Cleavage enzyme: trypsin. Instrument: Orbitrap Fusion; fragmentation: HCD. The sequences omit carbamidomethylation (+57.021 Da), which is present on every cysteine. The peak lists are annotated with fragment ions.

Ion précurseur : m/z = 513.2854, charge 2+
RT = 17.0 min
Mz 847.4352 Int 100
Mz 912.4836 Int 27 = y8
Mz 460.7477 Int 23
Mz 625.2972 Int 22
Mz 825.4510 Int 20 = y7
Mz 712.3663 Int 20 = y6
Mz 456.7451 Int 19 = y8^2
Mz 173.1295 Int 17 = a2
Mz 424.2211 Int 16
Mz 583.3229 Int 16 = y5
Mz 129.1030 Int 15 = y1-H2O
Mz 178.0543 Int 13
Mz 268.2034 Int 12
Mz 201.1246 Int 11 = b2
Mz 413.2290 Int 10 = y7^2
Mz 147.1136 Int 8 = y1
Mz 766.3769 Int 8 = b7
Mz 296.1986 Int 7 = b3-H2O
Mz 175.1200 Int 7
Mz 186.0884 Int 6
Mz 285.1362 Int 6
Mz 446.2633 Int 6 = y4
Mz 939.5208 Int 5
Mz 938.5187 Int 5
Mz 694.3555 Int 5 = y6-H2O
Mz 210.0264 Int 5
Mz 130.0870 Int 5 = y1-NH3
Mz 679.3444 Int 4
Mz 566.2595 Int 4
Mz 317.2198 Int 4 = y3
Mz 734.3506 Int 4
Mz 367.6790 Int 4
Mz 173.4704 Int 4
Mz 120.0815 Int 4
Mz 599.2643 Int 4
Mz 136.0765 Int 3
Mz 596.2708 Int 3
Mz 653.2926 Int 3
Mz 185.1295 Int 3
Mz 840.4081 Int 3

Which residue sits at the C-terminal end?
Lysine (K).

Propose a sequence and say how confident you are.
LSLEHEGIK, probability 0.99

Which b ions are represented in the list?
b2 and b7.